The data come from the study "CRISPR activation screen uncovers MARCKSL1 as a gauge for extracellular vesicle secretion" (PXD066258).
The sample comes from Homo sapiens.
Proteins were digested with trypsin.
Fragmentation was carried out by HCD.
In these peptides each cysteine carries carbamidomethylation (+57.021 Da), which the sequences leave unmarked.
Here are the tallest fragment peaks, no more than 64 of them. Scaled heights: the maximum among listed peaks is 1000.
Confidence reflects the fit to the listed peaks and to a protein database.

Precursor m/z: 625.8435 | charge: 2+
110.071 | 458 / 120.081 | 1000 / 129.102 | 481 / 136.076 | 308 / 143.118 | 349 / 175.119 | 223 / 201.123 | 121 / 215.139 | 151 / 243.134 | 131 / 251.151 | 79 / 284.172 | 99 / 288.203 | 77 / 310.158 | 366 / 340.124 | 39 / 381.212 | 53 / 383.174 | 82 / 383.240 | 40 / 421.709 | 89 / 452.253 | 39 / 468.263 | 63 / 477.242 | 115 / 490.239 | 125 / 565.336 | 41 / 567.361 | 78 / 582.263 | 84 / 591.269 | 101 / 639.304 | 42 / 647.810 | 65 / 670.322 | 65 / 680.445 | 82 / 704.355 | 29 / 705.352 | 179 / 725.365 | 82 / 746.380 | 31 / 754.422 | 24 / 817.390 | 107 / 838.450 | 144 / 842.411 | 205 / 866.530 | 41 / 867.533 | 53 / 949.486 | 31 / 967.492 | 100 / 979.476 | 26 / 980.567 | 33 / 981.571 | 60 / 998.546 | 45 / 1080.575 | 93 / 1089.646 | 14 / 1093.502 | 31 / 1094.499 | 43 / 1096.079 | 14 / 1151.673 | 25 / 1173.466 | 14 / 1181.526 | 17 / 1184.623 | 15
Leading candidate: AVLELCLAFSK
Match confidence: 0.99
Other candidates: none
Calculated monoisotopic mass: 1249.6740 Da; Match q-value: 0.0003; Protein: Lipopolysaccharide-responsive and beige-like anchor protein (LRBA, P50851); Precursor neutral mass: 1249.672 Da; Order not shown by the fragments: A1-V2, F9-K11
Fragment annotation:
110.071 | 458 (unknown) / 120.081 | 1000 (F immonium) / 129.102 | 481 (y1-H2O) / 136.076 | 308 (unknown) / 143.118 | 349 (a2) / 175.119 | 223 (unknown) / 201.123 | 121 (unknown) / 215.139 | 151 (unknown) / 243.134 | 131 (unknown) / 251.151 | 79 (unknown) / 284.172 | 99 (unknown) / 288.203 | 77 (unknown) / 310.158 | 366 (unknown) / 340.124 | 39 (unknown) / 381.212 | 53 (y3) / 383.174 | 82 (unknown) / 383.240 | 40 (unknown) / 421.709 | 89 (unknown) / 452.253 | 39 (y4) / 468.263 | 63 (unknown) / 477.242 | 115 (unknown) / 490.239 | 125 (unknown) / 565.336 | 41 (y5) / 567.361 | 78 (unknown) / 582.263 | 84 (unknown) / 591.269 | 101 (unknown) / 639.304 | 42 (unknown) / 647.810 | 65 (unknown) / 670.322 | 65 (unknown) / 680.445 | 82 (unknown) / 704.355 | 29 (unknown) / 705.352 | 179 (unknown) / 725.365 | 82 (y6) / 746.380 | 31 (unknown) / 754.422 | 24 (unknown) / 817.390 | 107 (unknown) / 838.450 | 144 (y7) / 842.411 | 205 (unknown) / 866.530 | 41 (unknown) / 867.533 | 53 (unknown) / 949.486 | 31 (y8-H2O) / 967.492 | 100 (y8) / 979.476 | 26 (unknown) / 980.567 | 33 (unknown) / 981.571 | 60 (unknown) / 998.546 | 45 (unknown) / 1080.575 | 93 (y9) / 1089.646 | 14 (unknown) / 1093.502 | 31 (unknown) / 1094.499 | 43 (unknown) / 1096.079 | 14 (unknown) / 1151.673 | 25 (unknown) / 1173.466 | 14 (unknown) / 1181.526 | 17 (unknown) / 1184.623 | 15 (unknown)